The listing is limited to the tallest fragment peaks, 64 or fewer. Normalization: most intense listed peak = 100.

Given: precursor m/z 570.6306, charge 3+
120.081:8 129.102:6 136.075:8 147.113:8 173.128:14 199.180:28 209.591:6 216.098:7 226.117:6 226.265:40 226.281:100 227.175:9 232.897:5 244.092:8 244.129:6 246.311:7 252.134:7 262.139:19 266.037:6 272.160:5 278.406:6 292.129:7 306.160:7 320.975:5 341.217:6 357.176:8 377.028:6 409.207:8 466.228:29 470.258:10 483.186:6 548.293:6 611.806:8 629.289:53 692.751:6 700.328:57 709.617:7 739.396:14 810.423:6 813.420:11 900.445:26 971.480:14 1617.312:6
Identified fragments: 147.11 y1 | 262.14 y2 | 409.21 y3 | 466.23 y4 | 629.29 y5 | 700.33 y6 | 813.42 y7 | 900.45 y8 | 971.48 y9 | 227.18 b2 | 341.22 b3 | 470.26 b4 | 739.40 b7 | 129.10 y1-H2O | 244.13 y2-H2O | 611.81 y12-H2O(2+) | 199.18 a2 | 216.10 internal NE-CO | 244.09 internal NE | 272.16 internal ASL | 292.13 internal AYG | 357.18 internal INE | 483.19 internal YGFD | 120.08 imm(F) | 136.08 imm(Y)
Best candidate: IINEPTAASLAYGFDK (confidence 99%)
PTMs: none; Theoretical neutral mass: 1708.8672 Da; Error: +1.6 ppm; Matched intensity: 60%; Precursor neutral mass: 1708.870 Da; Stretches of unproven order: P5-A7

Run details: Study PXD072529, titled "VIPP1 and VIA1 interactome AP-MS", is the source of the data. The study covers Synechocystis sp. PCC 6803 and Chlamydomonas reinhardtii. Recorded for this sample: extract: co-immunoprecipitation eluate, in-gel trypsin digest. Protease used: trypsin. Fragment ions were generated by HCD.